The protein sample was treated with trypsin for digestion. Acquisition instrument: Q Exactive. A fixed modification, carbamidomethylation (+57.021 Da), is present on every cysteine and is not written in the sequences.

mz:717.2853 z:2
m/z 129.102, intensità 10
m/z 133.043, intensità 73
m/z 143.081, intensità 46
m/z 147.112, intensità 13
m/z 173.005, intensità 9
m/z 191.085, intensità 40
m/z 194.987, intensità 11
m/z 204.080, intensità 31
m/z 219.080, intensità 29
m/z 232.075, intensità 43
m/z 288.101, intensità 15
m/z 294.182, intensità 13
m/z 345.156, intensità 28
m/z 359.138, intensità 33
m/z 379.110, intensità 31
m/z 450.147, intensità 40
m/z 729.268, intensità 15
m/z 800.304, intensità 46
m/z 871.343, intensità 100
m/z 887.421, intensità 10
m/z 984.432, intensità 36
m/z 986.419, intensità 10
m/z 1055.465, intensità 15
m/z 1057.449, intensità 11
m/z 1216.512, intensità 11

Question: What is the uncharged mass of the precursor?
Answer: Neutral mass = 2 × (m/z − 1.00728) = 1432.556 Da.

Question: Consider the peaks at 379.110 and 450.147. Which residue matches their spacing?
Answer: It works out to 71.037, which fits alanine (A) (residue mass 71.037).

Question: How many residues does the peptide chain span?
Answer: 12 amino acid residues.

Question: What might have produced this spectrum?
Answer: SMCAIAACCDFK
How sure: 99%

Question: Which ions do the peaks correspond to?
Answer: 129.102 [y_1-H2O]; 133.043 [immonium C(cam)]; 143.081 [AA internal]; 147.112 [y_1]; 191.085 [a_2]; 204.080 [CA-CO internal]; 219.080 [b_2]; 232.075 [CA internal]; 294.182 [y_2]; 345.156 [CAI internal]; 379.110 [b_3]; 450.147 [b_4]; 729.268 [y_5]; 800.304 [y_6]; 871.343 [y_7]; 984.432 [y_8]; 1055.465 [y_9]

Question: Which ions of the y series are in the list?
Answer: y1, y2, y5, y6, y7, y8 and y9.